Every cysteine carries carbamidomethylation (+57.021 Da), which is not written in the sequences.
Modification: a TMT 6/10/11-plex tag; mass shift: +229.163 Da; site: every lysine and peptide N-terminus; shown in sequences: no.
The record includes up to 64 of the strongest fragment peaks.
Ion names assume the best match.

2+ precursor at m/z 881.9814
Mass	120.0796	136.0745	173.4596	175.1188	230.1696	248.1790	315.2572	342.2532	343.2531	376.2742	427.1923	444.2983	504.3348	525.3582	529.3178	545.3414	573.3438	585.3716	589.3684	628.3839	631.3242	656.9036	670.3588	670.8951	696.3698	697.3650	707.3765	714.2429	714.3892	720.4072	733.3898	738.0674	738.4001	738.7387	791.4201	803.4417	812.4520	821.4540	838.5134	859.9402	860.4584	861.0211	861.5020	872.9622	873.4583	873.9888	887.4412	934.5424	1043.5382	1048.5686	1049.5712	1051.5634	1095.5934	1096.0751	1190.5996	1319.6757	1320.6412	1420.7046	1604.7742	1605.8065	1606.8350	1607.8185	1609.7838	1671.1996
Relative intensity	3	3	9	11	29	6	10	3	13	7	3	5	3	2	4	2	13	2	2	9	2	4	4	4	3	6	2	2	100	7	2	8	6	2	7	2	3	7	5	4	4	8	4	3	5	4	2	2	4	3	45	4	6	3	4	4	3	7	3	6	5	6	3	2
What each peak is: 120.08 -> imm. F, 175.12 -> y1+, 230.17 -> tag ion, 315.26 -> a1+, 343.25 -> b1+, 427.19 -> PTNN internal, 444.30 -> b2+, 545.34 -> a3+, 573.34 -> b3+, 696.37 -> y6-H2O+, 697.37 -> y6-NH3+, 714.39 -> y6+, 720.41 -> b4+, 803.44 -> b5-H2O+, 821.45 -> b5+, 872.96 -> parent-H2O++, 873.46 -> parent-NH3++, 934.54 -> b6+, 1043.54 -> y9+, 1049.57 -> b7+, 1190.60 -> y10+, 1420.70 -> y12+
Shortlist:
- LTEFTLDPTNNLR [high]
Mass error: +1.0 ppm; Explained intensity: 62%; Precursor neutral mass: 1761.948 Da

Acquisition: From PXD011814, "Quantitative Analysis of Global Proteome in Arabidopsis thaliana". Sample from Arabidopsis thaliana. Sample conditions: material: seedling. The peptides result from digestion with trypsin. Run on Q Exactive, fragmented with HCD.